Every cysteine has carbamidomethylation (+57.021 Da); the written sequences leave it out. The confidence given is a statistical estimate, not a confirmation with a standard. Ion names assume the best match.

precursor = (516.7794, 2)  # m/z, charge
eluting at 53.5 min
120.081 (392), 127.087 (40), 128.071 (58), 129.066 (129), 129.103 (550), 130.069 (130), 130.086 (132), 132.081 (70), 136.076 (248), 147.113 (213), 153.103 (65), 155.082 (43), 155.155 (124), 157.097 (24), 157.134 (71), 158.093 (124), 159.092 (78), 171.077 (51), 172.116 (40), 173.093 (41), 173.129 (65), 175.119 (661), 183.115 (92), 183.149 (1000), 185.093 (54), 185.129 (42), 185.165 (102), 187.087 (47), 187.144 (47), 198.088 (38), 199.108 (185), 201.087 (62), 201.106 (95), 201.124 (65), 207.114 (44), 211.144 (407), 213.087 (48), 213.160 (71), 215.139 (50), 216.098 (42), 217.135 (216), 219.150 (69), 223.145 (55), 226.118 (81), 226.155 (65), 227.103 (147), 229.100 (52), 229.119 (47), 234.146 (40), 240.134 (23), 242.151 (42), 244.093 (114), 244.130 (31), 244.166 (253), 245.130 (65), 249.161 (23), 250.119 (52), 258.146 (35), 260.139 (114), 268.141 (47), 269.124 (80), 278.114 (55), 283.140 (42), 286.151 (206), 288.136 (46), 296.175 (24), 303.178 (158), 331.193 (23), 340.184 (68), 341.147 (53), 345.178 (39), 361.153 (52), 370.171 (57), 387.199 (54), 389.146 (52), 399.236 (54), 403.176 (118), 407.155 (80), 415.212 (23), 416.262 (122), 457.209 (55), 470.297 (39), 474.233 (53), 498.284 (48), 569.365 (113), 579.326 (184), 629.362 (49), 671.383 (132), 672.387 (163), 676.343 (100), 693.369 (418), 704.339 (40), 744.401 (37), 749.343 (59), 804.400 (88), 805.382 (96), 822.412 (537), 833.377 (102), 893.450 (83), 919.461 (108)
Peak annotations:
  136.08 imm Y
  158.09 y_1-NH3
  173.09 int AE-CO
  175.12 y_1
  183.15 a_2
  201.09 int AE
  211.14 b_2
  216.10 int EN-CO
  242.15 int IQ
  244.09 int EN
  250.12 int NY-CO
  278.11 int NY
  286.15 y_2-NH3
  303.18 y_2
  340.18 b_3
  389.15 int ENY-H2O
  399.24 y_3-NH3
  407.16 int ENY
  416.26 y_3
  579.33 y_4
  676.34 y_5-NH3
  693.37 y_5
  804.40 y_6-H2O
  805.38 y_6-NH3
  822.41 y_6
  893.45 y_7
Candidate peptides: {"[Delta:H(2)C(2)]-LAENYIQR": "85%"}
Calculated mass: 1031.5400 Da | Error: +4.1 ppm | Cleavages seen: 7 of 7 | Source protein: SPFH domain/Band 7 family protein (TDE_0705, Q73PU1) | Position in protein: 259-266 | Species: Treponema denticola | Precursor neutral mass: 1031.544 Da | Order taken from the database: none

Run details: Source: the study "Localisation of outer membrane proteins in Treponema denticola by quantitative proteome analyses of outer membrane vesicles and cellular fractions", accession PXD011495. The sample was sourced from Treponema denticola ATCC 35405. Experimental condition: strain: ATCC 35405. Peptides were generated by digestion with trypsin. Instrument = Q Exactive; fragmentation = HCD.